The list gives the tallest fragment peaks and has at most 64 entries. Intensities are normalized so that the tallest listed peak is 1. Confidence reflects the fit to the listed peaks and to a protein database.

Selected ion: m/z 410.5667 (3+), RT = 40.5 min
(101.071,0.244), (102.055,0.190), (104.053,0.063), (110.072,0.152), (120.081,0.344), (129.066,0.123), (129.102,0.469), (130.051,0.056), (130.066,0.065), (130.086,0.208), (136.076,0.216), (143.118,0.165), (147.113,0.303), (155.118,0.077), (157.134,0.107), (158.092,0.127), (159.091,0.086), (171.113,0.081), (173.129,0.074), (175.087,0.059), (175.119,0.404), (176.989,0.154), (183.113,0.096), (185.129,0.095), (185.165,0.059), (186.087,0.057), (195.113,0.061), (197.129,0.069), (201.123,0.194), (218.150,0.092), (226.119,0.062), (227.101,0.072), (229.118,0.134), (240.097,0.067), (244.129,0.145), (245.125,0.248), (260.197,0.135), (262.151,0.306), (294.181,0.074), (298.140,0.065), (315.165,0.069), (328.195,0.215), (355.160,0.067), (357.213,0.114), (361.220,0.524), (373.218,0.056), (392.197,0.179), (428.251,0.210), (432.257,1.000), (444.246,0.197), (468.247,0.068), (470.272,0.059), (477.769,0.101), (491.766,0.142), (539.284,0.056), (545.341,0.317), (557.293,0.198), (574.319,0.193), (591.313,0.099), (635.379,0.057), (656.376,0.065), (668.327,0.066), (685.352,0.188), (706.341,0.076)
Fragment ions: imm Q = 101.071, imm E = 102.055, internal AV-CO = 143.118, internal LA-CO = 157.134, y1-NH3 = 158.092, internal AV = 171.113, y1 = 175.119, internal LA = 185.129, internal DL-CO = 201.123, b2-H2O = 226.119, b2-NH3 = 227.101, internal DL = 229.118, b2 = 244.129, y2-NH3 = 245.125, y2 = 262.151, y6-H2O++ = 328.195, b3 = 357.213, y3 = 361.220, b4 = 428.251, y4 = 432.257, b5-H2O = 539.284, y5 = 545.341, b5 = 557.293, y6-NH3 = 656.376, b6-NH3 = 668.327, b6 = 685.352
Likeliest peptide: KDLAEQLAVSR
Assignment confidence: very high
PTMs: none | Molecular formula: C52H92N16O18 | Mass error: +0.6 ppm | Intensity explained: 55% | Backbone bonds with an ion: 9 of 10 | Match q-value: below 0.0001 | Precursor neutral mass: 1228.678 Da | Residues the ladder does not order: K1-D2

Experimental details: Taxonomy: Drosophila melanogaster. Enzymatic digestion was performed using trypsin. How were the spectra acquired? On Q Exactive, using HCD.